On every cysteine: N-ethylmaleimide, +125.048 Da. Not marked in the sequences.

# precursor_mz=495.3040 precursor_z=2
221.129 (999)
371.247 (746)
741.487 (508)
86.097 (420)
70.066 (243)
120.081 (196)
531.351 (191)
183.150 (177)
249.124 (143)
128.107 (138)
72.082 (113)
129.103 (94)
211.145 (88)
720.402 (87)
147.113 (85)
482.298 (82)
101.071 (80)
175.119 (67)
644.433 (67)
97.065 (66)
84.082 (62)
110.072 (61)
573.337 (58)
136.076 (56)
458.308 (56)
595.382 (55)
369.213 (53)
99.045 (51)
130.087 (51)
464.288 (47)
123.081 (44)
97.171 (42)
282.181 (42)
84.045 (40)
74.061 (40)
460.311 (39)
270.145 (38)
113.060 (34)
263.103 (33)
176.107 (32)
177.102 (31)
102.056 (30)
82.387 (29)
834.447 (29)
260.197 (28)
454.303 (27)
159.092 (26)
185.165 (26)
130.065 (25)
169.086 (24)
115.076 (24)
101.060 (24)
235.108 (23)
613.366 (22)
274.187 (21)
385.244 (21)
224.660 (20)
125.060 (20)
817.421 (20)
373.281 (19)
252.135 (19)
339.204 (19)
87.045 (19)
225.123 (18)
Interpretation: TFPIASLLK [secure, 99%]
Modifications: none; Precursor error: -2.3 ppm; Intensity explained: 73%; Bond coverage: 7 of 8; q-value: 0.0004; Protein match: SET domain binding factor, isoform A (Sbf, Q9VGH9); Residues: 989-997
Fragment matches: 70.07 = imm(P); 74.06 = a1+; 84.08 = imm(K-NH3); 86.10 = imm(L/I); 120.08 = imm(F); 129.10 = y1-H2O+; 130.09 = y1-NH3+; 147.11 = y1+; 183.15 = int. PI-CO; 211.15 = int. PI; 221.13 = a2+; 249.12 = b2+; 260.20 = y2+; 282.18 = int. PIA; 369.21 = int. PIAS; 371.25 = y7++; 373.28 = y3+; 385.24 = int. IASL; 460.31 = y4+; 482.30 = int. PIASL; 531.35 = y5+; 595.38 = int. PIASLL; 644.43 = y6+; 741.49 = y7+

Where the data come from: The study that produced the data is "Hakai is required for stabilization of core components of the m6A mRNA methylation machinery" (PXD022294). Material from Drosophila melanogaster was analysed. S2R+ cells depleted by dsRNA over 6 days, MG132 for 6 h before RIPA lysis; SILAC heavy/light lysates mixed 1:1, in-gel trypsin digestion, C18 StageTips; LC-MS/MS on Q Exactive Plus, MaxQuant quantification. Sample conditions: strain: S2R+; material: cells; genotype: control knockdown (lacZ dsRNA). The protease here was trypsin. Acquisition details: instrument Q Exactive Plus, fragmentation HCD.